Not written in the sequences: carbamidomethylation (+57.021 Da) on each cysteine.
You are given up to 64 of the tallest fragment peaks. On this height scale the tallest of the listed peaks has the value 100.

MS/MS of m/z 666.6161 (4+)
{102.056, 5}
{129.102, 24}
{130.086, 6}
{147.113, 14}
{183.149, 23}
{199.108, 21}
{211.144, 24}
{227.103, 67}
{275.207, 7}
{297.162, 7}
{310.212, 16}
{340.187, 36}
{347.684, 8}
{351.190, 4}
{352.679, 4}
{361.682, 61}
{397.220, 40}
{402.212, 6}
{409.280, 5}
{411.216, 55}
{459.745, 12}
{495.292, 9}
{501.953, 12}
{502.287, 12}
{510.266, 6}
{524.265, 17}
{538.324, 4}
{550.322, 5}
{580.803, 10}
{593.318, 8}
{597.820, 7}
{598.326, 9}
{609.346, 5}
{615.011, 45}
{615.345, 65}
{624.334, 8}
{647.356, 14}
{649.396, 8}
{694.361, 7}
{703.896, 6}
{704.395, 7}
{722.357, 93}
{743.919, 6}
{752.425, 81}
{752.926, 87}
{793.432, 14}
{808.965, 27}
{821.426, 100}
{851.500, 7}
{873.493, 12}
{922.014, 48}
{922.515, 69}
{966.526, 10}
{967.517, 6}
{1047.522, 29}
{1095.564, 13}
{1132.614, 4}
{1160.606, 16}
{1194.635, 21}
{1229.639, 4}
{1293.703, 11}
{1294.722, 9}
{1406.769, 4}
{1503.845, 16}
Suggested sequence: GHRIEEVPELPLVVEDKVEGYKK [99%]
Modified residues: none | Monoisotopic mass: 2662.4330 Da | Mass error: +0.9 ppm | Matched intensity: 94% | Source protein: Large ribosomal subunit protein uL4 (RPL4, P36578) | Protein's organism: Homo sapiens | Observed mass: 2662.435 Da | Order taken from the database: G1-R3, I4-E5, K17-V18, G20-Y21
Annotation:
{102.056, 5} imm E
{129.102, 24} y1-18
{130.086, 6} y1-17
{147.113, 14} y1
{183.149, 23} int. LP-28
{199.108, 21} int. PE-28
{211.144, 24} int. LP
{227.103, 67} int. PE
{275.207, 7} y2
{297.162, 7} b5^2
{310.212, 16} int. PLV
{340.187, 36} int. PEL
{347.684, 8} ?
{351.190, 4} b3
{352.679, 4} b6-18^2
{361.682, 61} b6^2
{397.220, 40} ?
{402.212, 6} b7-18^2
{409.280, 5} int. PLVV
{411.216, 55} b7^2
{459.745, 12} b8^2
{495.292, 9} y4
{501.953, 12} y13^3
{502.287, 12} y13^3 13C
{510.266, 6} ?
{524.265, 17} b9^2
{538.324, 4} int. PLVVE
{550.322, 5} int. PELPL
{580.803, 10} b10^2
{593.318, 8} b5
{597.820, 7} y10^2
{598.326, 9} y10^2 13C
{609.346, 5} ?
{615.011, 45} y16^3
{615.345, 65} y16^3 13C
{624.334, 8} y5
{647.356, 14} y11^2
{649.396, 8} int. PELPLV
{694.361, 7} a6
{703.896, 6} y12^2
{704.395, 7} y12^2 13C
{722.357, 93} b6
{743.919, 6} ?
{752.425, 81} y13^2
{752.926, 87} y13^2 13C
{793.432, 14} a7
{808.965, 27} y14^2
{821.426, 100} b7
{851.500, 7} y7
{873.493, 12} y15^2
{922.014, 48} y16^2
{922.515, 69} y16^2 13C
{966.526, 10} y8
{967.517, 6} ?
{1047.522, 29} b9
{1095.564, 13} y9
{1132.614, 4} a10
{1160.606, 16} b10
{1194.635, 21} y10
{1229.639, 4} ?
{1293.703, 11} y11
{1294.722, 9} ?
{1406.769, 4} ?
{1503.845, 16} y13

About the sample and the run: The sample was obtained from Homo sapiens. The sample: extract: whole proteome; method: triplex SILAC (light/medium/heavy), basic reversed-phase fractionation, Q Exactive; silac mix: light DMSO, medium lenalidomide 1 uM, heavy lenalidomide 10 uM; fraction: 02. Digestion protease: trypsin. Spectra were acquired by HCD fragmentation.